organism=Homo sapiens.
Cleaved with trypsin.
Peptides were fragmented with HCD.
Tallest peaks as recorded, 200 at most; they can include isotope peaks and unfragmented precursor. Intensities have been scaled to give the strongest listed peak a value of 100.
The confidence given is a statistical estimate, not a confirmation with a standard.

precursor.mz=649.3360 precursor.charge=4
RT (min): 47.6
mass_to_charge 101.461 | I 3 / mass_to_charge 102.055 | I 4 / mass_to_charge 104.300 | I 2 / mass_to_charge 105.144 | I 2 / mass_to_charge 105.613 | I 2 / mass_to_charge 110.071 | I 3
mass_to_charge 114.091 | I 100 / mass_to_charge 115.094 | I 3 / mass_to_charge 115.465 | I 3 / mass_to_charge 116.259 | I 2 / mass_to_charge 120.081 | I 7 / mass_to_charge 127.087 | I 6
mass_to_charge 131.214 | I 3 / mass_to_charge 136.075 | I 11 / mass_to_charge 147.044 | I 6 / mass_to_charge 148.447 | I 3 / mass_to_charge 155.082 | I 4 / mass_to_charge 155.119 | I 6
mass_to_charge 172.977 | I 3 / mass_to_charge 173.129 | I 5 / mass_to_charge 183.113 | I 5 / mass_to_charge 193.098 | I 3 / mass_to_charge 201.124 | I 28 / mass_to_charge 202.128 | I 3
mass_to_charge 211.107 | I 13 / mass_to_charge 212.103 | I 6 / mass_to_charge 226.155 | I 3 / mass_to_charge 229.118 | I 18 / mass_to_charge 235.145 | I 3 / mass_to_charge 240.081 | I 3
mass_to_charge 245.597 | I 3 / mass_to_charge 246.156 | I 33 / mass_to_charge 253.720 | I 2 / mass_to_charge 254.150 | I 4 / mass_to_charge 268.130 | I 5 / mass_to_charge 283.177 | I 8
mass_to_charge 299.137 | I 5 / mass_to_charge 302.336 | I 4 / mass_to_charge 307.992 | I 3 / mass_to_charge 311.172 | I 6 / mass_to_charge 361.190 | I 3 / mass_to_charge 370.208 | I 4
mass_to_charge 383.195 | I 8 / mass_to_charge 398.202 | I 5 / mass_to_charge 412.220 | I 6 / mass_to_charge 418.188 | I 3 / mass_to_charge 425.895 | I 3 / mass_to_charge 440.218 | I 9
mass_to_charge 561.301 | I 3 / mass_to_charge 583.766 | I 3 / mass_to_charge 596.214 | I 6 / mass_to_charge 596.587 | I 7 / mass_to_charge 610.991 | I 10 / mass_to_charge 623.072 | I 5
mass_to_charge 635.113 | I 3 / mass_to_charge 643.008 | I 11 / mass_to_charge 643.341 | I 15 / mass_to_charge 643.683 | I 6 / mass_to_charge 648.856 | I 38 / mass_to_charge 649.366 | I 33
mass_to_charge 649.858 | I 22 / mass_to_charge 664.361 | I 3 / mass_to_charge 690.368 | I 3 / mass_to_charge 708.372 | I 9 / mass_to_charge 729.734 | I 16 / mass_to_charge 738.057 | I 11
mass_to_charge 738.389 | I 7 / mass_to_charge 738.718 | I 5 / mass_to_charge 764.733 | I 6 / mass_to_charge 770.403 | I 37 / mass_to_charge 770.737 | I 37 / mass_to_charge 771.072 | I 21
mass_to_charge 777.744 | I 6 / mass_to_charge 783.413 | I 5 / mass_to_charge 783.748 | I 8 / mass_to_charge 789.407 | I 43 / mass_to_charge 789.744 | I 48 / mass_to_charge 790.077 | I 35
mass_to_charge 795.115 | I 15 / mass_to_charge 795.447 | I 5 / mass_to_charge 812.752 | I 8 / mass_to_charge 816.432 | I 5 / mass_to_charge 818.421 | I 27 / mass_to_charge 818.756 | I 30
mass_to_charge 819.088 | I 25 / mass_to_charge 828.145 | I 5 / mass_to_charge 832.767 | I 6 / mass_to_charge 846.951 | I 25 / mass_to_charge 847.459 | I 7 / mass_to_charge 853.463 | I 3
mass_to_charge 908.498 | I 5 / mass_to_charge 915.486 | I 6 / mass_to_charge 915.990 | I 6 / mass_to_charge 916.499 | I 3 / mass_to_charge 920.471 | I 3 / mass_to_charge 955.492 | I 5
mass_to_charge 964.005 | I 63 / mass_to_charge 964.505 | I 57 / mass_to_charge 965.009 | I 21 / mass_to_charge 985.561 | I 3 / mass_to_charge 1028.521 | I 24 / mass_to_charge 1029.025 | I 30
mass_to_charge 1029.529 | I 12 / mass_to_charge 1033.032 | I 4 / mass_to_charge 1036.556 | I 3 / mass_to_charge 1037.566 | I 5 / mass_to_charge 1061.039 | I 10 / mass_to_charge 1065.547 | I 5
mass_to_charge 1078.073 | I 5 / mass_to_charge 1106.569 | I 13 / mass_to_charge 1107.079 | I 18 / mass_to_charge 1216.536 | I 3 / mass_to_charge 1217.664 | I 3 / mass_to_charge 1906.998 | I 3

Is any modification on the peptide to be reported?
Yep: acetylation on the N-terminus.

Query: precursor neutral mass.
2593.315 Da; that is (m/z − 1.00728) times 4.

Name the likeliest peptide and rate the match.
[+42.0106]-VSGPGVEPHGVLREVTTEFTVDAR [very strong]

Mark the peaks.
246.156 = y_2; 361.190 = y_3; 561.301 = y_5; 708.372 = y_6; 846.951 = y_15++; 915.486 = y_16++; 964.005 = y_17++; 643.008 = y_17+++; 1028.521 = y_18++; 1078.073 = y_19++; 1106.569 = y_20++; 738.057 = y_20+++; 770.403 = y_21+++; 789.407 = y_22+++; 818.421 = y_23+++; 229.118 = b_2; 383.195 = b_4; 440.218 = b_5; 664.361 = b_13++; 690.368 = y_6-H2O; 955.492 = y_17-NH3++; 211.107 = b_2-H2O; 268.130 = b_3-H2O; 114.091 = a_1; 201.124 = a_2; 412.220 = a_5; 127.087 = int(GP-CO); 155.082 = int(GP); 212.103 = int(GPG); 254.150 = int(PGV); 299.137 = int(SGPG); 311.172 = int(GPGV); 102.055 = Imm-E; 110.071 = Imm-H; 120.081 = Imm-F; 115.094 = a_1 isotope; 202.128 = a_2 isotope; 643.341 = y_17+++ isotope; 738.389 = y_20+++ isotope; 738.718 = y_20+++ 2nd isotope; 770.737 = y_21+++ isotope; 771.072 = y_21+++ 2nd isotope; 789.744 = y_22+++ isotope; 790.077 = y_22+++ 2nd isotope; 818.756 = y_23+++ isotope; 819.088 = y_23+++ 2nd isotope; 847.459 = y_15++ isotope; 915.990 = y_16++ isotope; 916.499 = y_16++ 2nd isotope; 964.505 = y_17++ isotope; 965.009 = y_17++ 2nd isotope; 1029.025 = y_18++ isotope; 1029.529 = y_18++ 2nd isotope; 1107.079 = y_20++ isotope

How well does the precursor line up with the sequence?
Error +0.5 ppm vs. calculated m/z 649.3357.

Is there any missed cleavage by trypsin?
Yes, 1; the enzyme did not cut after R13.

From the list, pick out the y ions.
y2, y3, y5, y6, y15, y16, y17, y18, y19, y20, y21, y22 and y23.